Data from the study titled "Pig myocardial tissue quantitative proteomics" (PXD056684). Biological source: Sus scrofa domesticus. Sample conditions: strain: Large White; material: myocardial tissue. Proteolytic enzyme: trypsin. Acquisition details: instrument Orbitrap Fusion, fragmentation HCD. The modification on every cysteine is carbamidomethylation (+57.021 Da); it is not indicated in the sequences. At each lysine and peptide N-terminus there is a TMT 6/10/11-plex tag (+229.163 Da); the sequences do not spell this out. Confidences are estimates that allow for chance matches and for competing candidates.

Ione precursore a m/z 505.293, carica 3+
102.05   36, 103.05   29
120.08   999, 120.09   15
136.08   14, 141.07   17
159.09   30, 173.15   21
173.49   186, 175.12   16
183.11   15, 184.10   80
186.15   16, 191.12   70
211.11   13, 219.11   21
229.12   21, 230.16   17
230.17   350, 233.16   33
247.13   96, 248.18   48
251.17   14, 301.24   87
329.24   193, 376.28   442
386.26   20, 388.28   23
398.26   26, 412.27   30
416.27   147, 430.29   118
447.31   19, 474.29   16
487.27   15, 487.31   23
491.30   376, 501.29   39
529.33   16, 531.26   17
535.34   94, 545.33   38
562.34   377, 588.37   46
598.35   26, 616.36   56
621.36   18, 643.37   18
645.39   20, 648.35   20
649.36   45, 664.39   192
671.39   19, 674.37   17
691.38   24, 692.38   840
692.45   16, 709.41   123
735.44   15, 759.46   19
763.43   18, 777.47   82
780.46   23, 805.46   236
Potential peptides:
#1 VSFELFADK, probability 99%
Mods: only the fixed ones | Theoretical neutral mass: 1512.8594 Da | Matched intensity: 78% | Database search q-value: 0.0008
Peak assignments:
102.05   36 (Imm-E), 103.05   29 (?)
120.08   999 (Imm-F), 120.09   15 (?)
136.08   14 (?), 141.07   17 (?)
159.09   30 (?), 173.15   21 (?)
173.49   186 (?), 175.12   16 (?)
183.11   15 (?), 184.10   80 (?)
186.15   16 (?), 191.12   70 (internal-FA-CO)
211.11   13 (?), 219.11   21 (internal-FA)
229.12   21 (?), 230.16   17 (?)
230.17   350 (intact tag), 233.16   33 (?)
247.13   96 (?), 248.18   48 (?)
251.17   14 (?), 301.24   87 (a1)
329.24   193 (b1), 376.28   442 (y1)
386.26   20 (?), 388.28   23 (a2)
398.26   26 (b2-H2O), 412.27   30 (?)
416.27   147 (b2), 430.29   118 (?)
447.31   19 (?), 474.29   16 (?)
487.27   15 (?), 487.31   23 (?)
491.30   376 (y2), 501.29   39 (?)
529.33   16 (?), 531.26   17 (?)
535.34   94 (a3), 545.33   38 (b3-H2O)
562.34   377 (y3), 588.37   46 (?)
598.35   26 (?), 616.36   56 (?)
621.36   18 (?), 643.37   18 (?)
645.39   20 (?), 648.35   20 (?)
649.36   45 (?), 664.39   192 (a4)
671.39   19 (?), 674.37   17 (b4-H2O)
691.38   24 (?), 692.38   840 (b4)
692.45   16 (?), 709.41   123 (y4)
735.44   15 (?), 759.46   19 (?)
763.43   18 (?), 777.47   82 (a5)
780.46   23 (?), 805.46   236 (b5)